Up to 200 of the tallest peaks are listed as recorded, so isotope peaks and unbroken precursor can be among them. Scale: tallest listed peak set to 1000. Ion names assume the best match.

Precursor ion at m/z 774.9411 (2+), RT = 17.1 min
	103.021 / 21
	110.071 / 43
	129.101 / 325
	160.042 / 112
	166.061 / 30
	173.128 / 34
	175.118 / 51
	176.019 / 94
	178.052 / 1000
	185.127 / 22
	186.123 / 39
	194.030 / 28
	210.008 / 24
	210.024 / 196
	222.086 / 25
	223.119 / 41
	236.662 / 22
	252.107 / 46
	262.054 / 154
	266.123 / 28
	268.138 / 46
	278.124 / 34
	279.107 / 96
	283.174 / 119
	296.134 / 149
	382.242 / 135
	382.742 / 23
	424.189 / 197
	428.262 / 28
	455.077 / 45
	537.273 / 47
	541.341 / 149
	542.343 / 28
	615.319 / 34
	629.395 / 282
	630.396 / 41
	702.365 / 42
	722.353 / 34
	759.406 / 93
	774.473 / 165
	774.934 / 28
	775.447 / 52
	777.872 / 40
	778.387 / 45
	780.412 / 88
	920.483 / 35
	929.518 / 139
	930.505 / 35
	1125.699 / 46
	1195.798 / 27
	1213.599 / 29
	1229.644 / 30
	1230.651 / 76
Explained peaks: 629.395 -> y6 | 1125.699 -> y11 | 296.134 -> b2 +[Carbamidomethyl]-TH | 424.189 -> b3 +Q | 537.273 -> b4 +I | 722.353 -> b6 +GQ | 920.483 -> b8 +VV | 129.101 -> y1-H2O | 278.124 -> b2-H2O | 268.138 -> a2 | 283.174 -> PGK internal | 382.242 -> VPGK internal | 110.071 -> immonium H | 630.396 -> y6 13C
Possible identities:
  [Carbamidomethyl]-THQIGQVVPGKVTK (20%)
  TH[Carbamidomethyl]QIGQVVPGKVTK (20%)
  anything else (60%)
The site of the modification is ambiguous.
Neutral mass: 1547.868 Da

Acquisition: The biological source of the sample is Streptomyces coelicolor A3(2). Sample details: strain: A3(2); material: 70S ribosome fraction; genotype: wild type; treatment: untreated. Proteolytic enzyme: trypsin. Fragmentation was carried out by HCD, with Q Exactive as the instrument.